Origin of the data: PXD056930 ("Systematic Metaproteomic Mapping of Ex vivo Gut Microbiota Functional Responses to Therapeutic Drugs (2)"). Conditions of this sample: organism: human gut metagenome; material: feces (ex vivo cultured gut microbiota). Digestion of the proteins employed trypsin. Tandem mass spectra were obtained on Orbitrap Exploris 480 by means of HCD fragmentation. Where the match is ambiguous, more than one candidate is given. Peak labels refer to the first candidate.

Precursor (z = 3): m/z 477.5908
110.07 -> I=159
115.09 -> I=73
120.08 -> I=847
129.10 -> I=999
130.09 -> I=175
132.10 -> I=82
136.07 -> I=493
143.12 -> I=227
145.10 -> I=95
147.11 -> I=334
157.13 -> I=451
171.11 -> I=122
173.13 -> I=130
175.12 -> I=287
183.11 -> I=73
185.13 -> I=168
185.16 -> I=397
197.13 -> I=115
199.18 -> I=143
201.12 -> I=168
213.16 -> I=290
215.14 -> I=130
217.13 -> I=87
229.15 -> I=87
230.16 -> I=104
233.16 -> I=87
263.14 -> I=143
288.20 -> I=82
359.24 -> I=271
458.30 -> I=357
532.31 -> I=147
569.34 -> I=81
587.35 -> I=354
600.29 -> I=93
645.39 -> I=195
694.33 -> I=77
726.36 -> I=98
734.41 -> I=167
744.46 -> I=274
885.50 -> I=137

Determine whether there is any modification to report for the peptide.
No, none.

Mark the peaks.
120.08: Imm-F, 175.12: y1, 288.20: y2, 359.24: y3, 458.30: y4, 569.34: y5-H2O, 587.35: y5, 600.29: b5, 734.41: y6

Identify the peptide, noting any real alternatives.
VKENEPFEVALR
Estimated probability: 0.99
Not ruled out: none close

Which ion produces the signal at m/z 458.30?
The annotation at m/z 458.30 is y4, which stands for the last 4 residues (VALR), charge 1+.

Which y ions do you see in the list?
y1, y2, y3, y4, y5 and y6.